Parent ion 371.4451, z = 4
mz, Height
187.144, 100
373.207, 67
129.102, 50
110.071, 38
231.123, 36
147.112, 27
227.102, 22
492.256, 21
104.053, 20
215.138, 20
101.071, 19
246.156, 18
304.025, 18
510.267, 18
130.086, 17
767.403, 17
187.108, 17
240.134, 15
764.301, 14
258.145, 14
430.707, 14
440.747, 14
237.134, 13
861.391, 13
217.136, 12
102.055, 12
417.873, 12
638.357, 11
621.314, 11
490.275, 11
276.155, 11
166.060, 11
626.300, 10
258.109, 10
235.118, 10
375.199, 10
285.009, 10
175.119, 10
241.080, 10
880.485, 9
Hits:
  TLQEMLEKHPEK | 99%
Chemical formula: C64H107N17O21S; Monoisotopic mass: 1481.7548 Da; Share of listed intensity explained: 71%; Bonds covered: 8 of 11; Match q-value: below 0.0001; Protein: Large ribosomal subunit protein uL13 (rplM, A0AAI8QGS1); Position in protein: 89-100; Taxon: Helicobacter cinaedi; Order not fixed by the main ion series: T1-L2, Q3-M5
What each peak is: 101.071 is immonium Q; 102.055 is immonium E; 104.053 is immonium M; 110.071 is immonium H; 129.102 is y1-H2O; 130.086 is y1-NH3; 147.112 is y1; 187.108 is y3^2; 187.144 is a2; 215.138 is b2; 227.102 is PE internal; 235.118 is HP internal; 258.109 is QE internal; 258.145 is y2-H2O; 276.155 is y2; 373.207 is y3; 375.199 is y6-H2O^2; 440.747 is y7^2; 492.256 is y4-H2O; 510.267 is y4; 626.300 is y10-NH3^2; 638.357 is y5; 767.403 is y6; 880.485 is y7

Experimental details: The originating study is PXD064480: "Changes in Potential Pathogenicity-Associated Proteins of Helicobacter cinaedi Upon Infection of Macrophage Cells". The biological source of the sample is Helicobacter cinaedi CCUG 18818 = ATCC BAA-847. Sample details: strain: ATCC BAA-847. The peptides come from proteins digested with trypsin. Measurements were performed with Q Exactive HF as the instrument.